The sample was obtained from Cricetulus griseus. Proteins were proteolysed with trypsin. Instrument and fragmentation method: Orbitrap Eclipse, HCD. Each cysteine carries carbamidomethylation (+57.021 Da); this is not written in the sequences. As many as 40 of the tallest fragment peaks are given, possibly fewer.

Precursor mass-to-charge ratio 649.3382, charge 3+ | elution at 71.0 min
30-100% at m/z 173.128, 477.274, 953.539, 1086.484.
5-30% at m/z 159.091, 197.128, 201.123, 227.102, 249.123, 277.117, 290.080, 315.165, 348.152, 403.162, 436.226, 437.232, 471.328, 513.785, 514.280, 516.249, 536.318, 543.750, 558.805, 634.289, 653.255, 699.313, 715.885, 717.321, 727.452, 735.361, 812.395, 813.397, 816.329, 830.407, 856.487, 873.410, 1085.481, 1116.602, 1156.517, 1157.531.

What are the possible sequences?
- CELINSLYPEGQAPVKK, 99%

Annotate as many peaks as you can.
471.328 -> y4 | 727.452 -> y7 | 856.487 -> y8 | 953.539 -> y9 | 477.274 -> y9^2 | 1116.602 -> y10 | 558.805 -> y10^2 | 715.885 -> y13^2 | 290.080 -> b2 | 403.162 -> b3 | 516.249 -> b4 | 717.321 -> b6 | 830.407 -> b7 | 699.313 -> b6-H2O | 812.395 -> b7-H2O | 173.128 -> internal SL-CO | 197.128 -> internal PV | 201.123 -> internal SL | 227.102 -> internal PE | 315.165 -> internal INS | 813.397 -> b7-H2O 13C